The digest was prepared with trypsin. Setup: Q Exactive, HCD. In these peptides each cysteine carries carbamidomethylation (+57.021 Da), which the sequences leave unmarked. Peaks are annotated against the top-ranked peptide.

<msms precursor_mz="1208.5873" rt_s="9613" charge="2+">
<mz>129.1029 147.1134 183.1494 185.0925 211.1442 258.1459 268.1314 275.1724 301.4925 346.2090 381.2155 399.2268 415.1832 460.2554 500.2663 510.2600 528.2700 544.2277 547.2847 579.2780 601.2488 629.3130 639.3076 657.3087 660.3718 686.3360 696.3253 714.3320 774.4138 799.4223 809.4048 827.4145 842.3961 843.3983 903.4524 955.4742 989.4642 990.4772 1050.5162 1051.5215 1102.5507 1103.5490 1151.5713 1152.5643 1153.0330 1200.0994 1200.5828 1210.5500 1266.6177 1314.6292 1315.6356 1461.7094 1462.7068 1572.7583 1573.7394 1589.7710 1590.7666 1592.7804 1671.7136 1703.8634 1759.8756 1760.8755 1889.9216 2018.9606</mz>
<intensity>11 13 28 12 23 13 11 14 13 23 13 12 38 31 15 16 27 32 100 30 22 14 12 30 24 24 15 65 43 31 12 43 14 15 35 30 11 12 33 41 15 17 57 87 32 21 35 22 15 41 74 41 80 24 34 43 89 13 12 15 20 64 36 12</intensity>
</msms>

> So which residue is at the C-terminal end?
Lysine, K.

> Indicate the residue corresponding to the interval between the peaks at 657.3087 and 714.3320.
Observed difference: 57.0233. Matching residue: glycine (G). Residue mass: 57.0215.

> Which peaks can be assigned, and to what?
129.1029: y1-H2O
147.1134: y1
183.1494: a2
185.0925: internal PS
211.1442: b2
258.1459: y2-NH3
275.1724: y2
346.2090: y3
381.2155: b4-H2O
399.2268: b4
415.1832: internal PSTE
460.2554: y4
510.2600: b5-H2O
528.2700: b5
544.2277: internal PSTEE
547.2847: y5
601.2488: internal PSTEEG
629.3130: a6
639.3076: b6-H2O
657.3087: b6
660.3718: y6
686.3360: a7
696.3253: b7-H2O
714.3320: b7
774.4138: y7
799.4223: a8
809.4048: b8-H2O
827.4145: b8
843.3983: y14-NH3(2+)
903.4524: y8
955.4742: b9
1050.5162: y9
1051.5215: y9+i
1102.5507: b10
1103.5490: b10+i
1151.5713: y10
1314.6292: y11
1461.7094: y12
1572.7583: y13-NH3
1589.7710: y13
1759.8756: y15

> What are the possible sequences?
LPSTEEGIQFYTFENISNAQK
Estimated confidence: 0.99

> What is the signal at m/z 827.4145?
The signal at m/z 827.4145 corresponds to b8, namely the first 8 residues (LPSTEEGI), charge 1+.

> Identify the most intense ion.
Ion: y5. m/z: 547.2847. Corresponds to the last 5 residues (SNAQK), charge 1+.

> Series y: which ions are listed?
y1, y2, y3, y4, y5, y6, y7, y8, y9, y10, y11, y12, y13 and y15.

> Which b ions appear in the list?
b2, b4, b5, b6, b7, b8, b9 and b10.